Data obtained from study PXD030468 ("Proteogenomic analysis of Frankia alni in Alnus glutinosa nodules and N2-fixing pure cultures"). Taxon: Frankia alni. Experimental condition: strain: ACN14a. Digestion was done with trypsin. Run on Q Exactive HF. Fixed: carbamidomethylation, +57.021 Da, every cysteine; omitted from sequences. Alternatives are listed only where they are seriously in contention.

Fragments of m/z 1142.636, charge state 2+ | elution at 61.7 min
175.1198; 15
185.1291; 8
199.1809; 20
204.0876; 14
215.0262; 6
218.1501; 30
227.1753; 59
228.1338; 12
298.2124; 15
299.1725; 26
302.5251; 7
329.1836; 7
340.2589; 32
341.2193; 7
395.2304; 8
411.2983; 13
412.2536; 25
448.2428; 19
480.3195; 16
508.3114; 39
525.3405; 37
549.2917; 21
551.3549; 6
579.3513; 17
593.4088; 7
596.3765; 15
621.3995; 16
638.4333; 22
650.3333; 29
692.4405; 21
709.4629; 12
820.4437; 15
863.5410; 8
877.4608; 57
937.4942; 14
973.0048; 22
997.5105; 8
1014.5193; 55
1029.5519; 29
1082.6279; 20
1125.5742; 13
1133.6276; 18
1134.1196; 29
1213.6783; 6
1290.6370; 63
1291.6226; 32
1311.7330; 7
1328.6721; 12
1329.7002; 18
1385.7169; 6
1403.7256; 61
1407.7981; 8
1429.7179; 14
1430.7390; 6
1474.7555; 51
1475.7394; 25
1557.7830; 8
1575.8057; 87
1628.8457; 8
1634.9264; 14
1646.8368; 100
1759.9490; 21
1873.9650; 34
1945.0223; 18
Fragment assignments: y(2) +AK at 218.1501, y(4) +TE at 448.2428, y(5) +T at 549.2917, y(6) +T at 650.3333, y(8) +GI at 820.4437, y(9) +G at 877.4608, y(10) +H at 1014.5193, y(12) +FE at 1290.6370, y(13) +L at 1403.7256, y(14) +A at 1474.7555, y(15) +T at 1575.8057, y(16) +A at 1646.8368, y(17) +L at 1759.9490, y(18) +N at 1873.9650, y(18)^2+ at 937.4942, y(19) +A at 1945.0223, y(19)^2+ at 973.0048, y(20)^2+ +L at 1029.5519, b(2) +LL at 227.1753, b(3) +L at 340.2589, b(4) +A at 411.2983, b(5) +N at 525.3405, b(6) +L at 638.4333, b(7) +A at 709.4629, b(13) at 1407.7981, b(16) +GGI at 1634.9264, y(3)-H2O at 329.1836, y(10)-NH3 at 997.5105, y(11)-H2O at 1125.5742, y(13)-H2O at 1385.7169, y(15)-H2O at 1557.7830, y(16)-H2O at 1628.8457, b(5)-NH3 at 508.3114, b(6)-NH3 at 621.3995, b(7)-NH3 at 692.4405, b(9)-H2O at 863.5410, a(2) at 199.1809, precursor-H2O^2+ at 1133.6276, precursor-NH3^2+ at 1134.1196, int LA at 185.1291, int NL at 228.1338, int LLA at 298.2124, int LAN at 299.1725, int LLAN at 412.2536
Call: LLLANLATALFEHGGITTTEAK, confident, 99%
Intensity explained: 82%; Bond coverage: 16 of 21; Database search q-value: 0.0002; Protein match: Large ribosomal subunit protein bL17 (rplQ, Q0RRP2); Residues: 19-40; Protein's organism: Frankia alni; Observed mass: 2283.257 Da